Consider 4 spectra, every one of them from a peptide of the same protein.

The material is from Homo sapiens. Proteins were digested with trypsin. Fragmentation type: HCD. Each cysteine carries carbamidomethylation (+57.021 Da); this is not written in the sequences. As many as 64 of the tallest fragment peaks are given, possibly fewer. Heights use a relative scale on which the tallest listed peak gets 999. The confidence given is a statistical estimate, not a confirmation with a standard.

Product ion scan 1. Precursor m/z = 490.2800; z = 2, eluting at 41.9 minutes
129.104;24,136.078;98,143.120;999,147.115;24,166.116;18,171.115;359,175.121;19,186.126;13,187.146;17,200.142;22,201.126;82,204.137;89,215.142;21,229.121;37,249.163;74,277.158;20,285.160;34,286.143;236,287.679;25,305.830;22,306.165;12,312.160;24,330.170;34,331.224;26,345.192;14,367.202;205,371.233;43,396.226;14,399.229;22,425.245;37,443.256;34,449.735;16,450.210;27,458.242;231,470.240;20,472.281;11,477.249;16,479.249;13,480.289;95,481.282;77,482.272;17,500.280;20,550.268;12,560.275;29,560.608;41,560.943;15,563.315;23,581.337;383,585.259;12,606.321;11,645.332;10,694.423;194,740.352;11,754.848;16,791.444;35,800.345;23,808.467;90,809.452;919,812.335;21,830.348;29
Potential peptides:
#1 GIN(+0.98)ITIYGK	99%
What each peak is:
* 147.12 = y1
* 204.14 = y2
* 367.20 = y3
* 480.29 = y4
* 581.34 = y5
* 694.42 = y6
* 809.45 = y7
* 171.12 = b2
* 286.14 = b3
* 399.23 = b4
* 500.28 = b5
* 129.10 = y1-H2O
* 186.13 = y2-H2O
* 791.44 = y7-H2O
* 396.23 = y7-H2O^2
* 482.27 = b5-H2O
* 143.12 = a2
* 371.23 = a4
* 472.28 = a5
* 481.28 = parent-H2O^2
* 187.15 = internal IT-CO
* 201.13 = internal IN(+0.98)-CO
* 215.14 = internal IT
* 229.12 = internal IN(+0.98)
* 249.16 = internal IY-CO
* 277.16 = internal IY
* 312.16 = internal N(+0.98)IT-H2O
* 330.17 = internal N(+0.98)IT
* 443.26 = internal IN(+0.98)IT
* 136.08 = imm(Y)

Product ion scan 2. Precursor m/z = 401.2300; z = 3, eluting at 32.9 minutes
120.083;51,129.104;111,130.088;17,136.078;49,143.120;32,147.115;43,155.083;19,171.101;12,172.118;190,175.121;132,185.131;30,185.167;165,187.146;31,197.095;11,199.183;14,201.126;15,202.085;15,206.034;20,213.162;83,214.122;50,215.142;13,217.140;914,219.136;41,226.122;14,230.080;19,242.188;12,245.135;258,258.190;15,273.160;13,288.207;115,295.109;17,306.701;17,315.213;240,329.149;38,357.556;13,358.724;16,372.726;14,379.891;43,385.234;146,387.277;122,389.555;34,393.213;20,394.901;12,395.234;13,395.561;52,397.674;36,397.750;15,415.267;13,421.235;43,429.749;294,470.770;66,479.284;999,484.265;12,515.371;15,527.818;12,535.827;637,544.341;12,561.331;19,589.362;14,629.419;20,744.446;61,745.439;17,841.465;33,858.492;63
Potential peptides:
#1 MLVNDNKVLR	99%
What each peak is:
* 175.12 = y1
* 288.21 = y2
* 387.28 = y3
* 515.37 = y4
* 258.19 = y4^2
* 629.42 = y5
* 315.21 = y5^2
* 744.45 = y6
* 372.73 = y6^2
* 858.49 = y7
* 429.75 = y7^2
* 479.28 = y8^2
* 535.83 = y9^2
* 357.56 = y9^3
* 245.14 = b2
* 306.70 = y5-NH3^2
* 841.47 = y7-NH3
* 421.24 = y7-NH3^2
* 470.77 = y8-NH3^2
* 217.14 = a2
* 395.23 = parent-H2O^3
* 395.56 = parent-NH3^3
* 185.17 = internal LV-CO
* 202.09 = internal ND-CO
* 213.16 = internal LV
* 214.12 = internal VN
* 230.08 = internal ND
* 329.15 = internal VND

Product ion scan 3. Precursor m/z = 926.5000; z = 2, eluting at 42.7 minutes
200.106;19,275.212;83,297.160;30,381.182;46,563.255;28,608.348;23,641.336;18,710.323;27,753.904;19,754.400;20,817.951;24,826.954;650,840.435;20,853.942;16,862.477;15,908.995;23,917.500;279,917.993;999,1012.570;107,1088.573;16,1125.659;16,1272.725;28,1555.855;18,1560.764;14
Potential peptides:
#1 QAPPADFIPAHVAFDKK	99%
What each peak is:
* 275.21 = y2
* 608.35 = y5
* 1012.57 = y9
* 1125.66 = y10
* 1272.73 = y11
* 1555.86 = y14
* 826.95 = y15^2
* 862.48 = y16^2
* 200.11 = b2
* 297.16 = b3
* 840.44 = b8
* 817.95 = y15-H2O^2
* 563.26 = b6-NH3
* 710.32 = b7-NH3
* 1560.76 = b15-NH3
* 917.50 = parent-H2O^2
* 917.99 = parent-NH3^2
* 381.18 = internal PPAD
* 641.34 = internal PPADFI

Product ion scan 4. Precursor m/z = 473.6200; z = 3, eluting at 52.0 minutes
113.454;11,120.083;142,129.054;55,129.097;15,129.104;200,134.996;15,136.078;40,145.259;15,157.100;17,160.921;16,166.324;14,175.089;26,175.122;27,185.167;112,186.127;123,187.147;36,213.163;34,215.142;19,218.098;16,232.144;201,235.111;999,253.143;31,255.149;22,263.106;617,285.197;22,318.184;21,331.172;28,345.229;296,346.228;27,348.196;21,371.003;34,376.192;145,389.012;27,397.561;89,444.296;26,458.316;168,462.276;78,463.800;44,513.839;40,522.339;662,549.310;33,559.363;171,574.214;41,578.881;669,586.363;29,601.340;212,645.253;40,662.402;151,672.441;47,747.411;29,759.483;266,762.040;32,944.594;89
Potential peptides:
#1 DFIVGKSLTILGR	99%
What each peak is:
* 175.12 = y1
* 232.14 = y2
* 345.23 = y3
* 458.32 = y4
* 559.36 = y5
* 759.48 = y7
* 444.30 = y8^2
* 944.59 = y9
* 522.34 = y10^2
* 578.88 = y11^2
* 263.11 = b2
* 376.19 = b3
* 747.41 = b7
* 463.80 = y9-H2O^2
* 235.11 = a2
* 348.20 = a3
* 129.10 = internal VG-CO
* 157.10 = internal VG
* 185.17 = internal IV-CO
* 186.13 = internal GK
* 187.15 = internal LT-CO
* 213.16 = internal IV
* 215.14 = internal LT
* 285.20 = internal VGK
* 120.08 = imm(F)

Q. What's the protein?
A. EF-hand domain-containing protein 1 (EFHC1, Q5JVL4).

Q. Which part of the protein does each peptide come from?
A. QAPPADFIPAHVAFDKK (79-95), GINITIYGK (171-179), DFIVGKSLTILGR (328-340), MLVNDNKVLR (412-421).

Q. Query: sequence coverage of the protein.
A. Of 640 residues, they cover 49 (8%).